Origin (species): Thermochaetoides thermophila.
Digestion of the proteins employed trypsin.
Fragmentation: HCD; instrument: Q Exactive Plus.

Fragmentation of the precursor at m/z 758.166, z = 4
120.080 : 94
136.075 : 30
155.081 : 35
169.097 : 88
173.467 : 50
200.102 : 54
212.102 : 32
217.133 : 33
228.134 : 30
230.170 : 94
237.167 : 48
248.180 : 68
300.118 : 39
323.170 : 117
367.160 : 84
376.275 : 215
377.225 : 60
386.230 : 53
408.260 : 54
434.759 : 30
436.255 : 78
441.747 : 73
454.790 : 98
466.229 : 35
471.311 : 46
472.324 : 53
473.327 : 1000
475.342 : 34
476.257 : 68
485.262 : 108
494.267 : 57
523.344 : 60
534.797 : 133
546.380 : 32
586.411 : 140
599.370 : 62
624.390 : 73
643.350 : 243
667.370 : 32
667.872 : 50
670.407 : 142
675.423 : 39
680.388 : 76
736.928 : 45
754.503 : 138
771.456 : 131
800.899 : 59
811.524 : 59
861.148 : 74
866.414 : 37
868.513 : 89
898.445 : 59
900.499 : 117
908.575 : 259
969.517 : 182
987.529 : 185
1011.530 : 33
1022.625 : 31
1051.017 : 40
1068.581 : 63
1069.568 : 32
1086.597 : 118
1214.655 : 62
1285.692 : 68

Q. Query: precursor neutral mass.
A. 3028.635 Da, found by subtracting 1.00728 from the m/z and multiplying the difference by 4.

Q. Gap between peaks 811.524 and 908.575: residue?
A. Observed difference: 97.051. Matching residue: proline (P). Residue mass: 97.053.

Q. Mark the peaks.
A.
| m/z | ion |
|---|---|
| 120.08 | immonium F |
| 155.08 | internal-PG |
| 169.10 | internal-PA |
| 200.10 | internal-QA |
| 212.10 | internal-NP |
| 228.13 | internal-VQ |
| 230.17 | whole tag |
| 237.17 | y2^2 |
| 323.17 | internal-PGPA |
| 376.28 | y1 |
| 436.26 | internal-PGPAI |
| 454.79 | y7^2 |
| 471.31 | b2 |
| 473.33 | y2 |
| 586.41 | y3 |
| 599.37 | b3 |
| 670.41 | b4 |
| 754.50 | y5 |
| 771.46 | b5 |
| 811.52 | y6 |
| 900.50 | b6 |
| 908.58 | y7 |
| 969.52 | b7-H2O |
| 987.53 | b7 |
| 1022.63 | y8 |
| 1068.58 | b8-H2O |
| 1069.57 | b8-NH3 |
| 1086.60 | b8 |
| 1214.66 | b9 |
| 1285.69 | b10 |

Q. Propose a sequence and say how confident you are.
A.
1) [+229.1629]-LQQATESVQAFFSAQAANPGPAIPK[+229.1629] (prob. 0.99)

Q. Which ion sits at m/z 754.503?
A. m/z 754.503 represents y5, namely the last 5 residues (PAIPK), charge 1+.